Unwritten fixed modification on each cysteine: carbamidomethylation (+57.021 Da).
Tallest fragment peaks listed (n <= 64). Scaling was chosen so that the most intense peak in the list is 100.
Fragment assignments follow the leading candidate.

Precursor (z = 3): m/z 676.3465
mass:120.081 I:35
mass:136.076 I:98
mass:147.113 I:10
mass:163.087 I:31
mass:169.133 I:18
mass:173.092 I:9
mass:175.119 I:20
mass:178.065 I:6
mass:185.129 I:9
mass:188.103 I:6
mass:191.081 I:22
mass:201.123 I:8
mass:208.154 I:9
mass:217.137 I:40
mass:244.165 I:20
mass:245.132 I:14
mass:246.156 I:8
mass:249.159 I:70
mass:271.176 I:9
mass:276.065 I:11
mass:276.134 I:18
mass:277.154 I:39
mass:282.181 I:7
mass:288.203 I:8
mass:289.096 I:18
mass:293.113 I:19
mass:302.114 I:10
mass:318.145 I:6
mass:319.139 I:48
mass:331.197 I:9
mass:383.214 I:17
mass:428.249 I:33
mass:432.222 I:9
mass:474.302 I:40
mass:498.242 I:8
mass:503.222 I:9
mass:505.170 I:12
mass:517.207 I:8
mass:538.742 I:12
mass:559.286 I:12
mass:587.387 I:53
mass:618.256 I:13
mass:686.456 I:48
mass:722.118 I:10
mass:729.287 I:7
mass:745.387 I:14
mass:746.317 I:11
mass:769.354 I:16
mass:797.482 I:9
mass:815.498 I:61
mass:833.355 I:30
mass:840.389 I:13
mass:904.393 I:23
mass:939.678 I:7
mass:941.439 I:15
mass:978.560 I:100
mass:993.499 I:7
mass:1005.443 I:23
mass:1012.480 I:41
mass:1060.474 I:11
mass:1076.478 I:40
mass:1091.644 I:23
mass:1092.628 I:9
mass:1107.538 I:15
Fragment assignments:
immonium F	120.08
immonium Y	136.08
a1	163.09
y1	175.12
b1	191.08
LS internal	201.12
IY-CO internal	249.16
y2-NH3	271.18
DC internal	276.07
IY internal	277.15
y2	288.20
CQ internal	289.10
YE internal	293.11
b2-NH3	302.11
b2	319.14
b3	432.22
y4	474.30
TDCQ internal	505.17
DCQI internal	517.21
y5	587.39
y6	686.46
y7-H2O	797.48
y7	815.50
y8	978.56
y9	1091.64
Best candidate: [+43.0058]-FQLTDCQIYEVLSVIR (0.99)
PTMs: carbamylation on the N-terminus
Formula: C90H143N23O28S
Error: -0.8 ppm
Explained intensity: 58%
Bond coverage: 11 of 15
Source protein: Dihydropyrimidinase-related protein 2 (DPYSL2, Q16555)
Organism: Homo sapiens
Observed mass: 2026.018 Da
Order not fixed by the main ion series: T4-Q7, S13-V14

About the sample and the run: The biological source of the sample is Homo sapiens. Sample conditions: clinical group: histologically normal; time: adult; material: spinal cord; extract: basic reversed-phase peptide fractionation; method: basic reversed-phase fractionation, LTQ Orbitrap Elite; fraction: 06. The protease used was trypsin. Fragmentation method: HCD.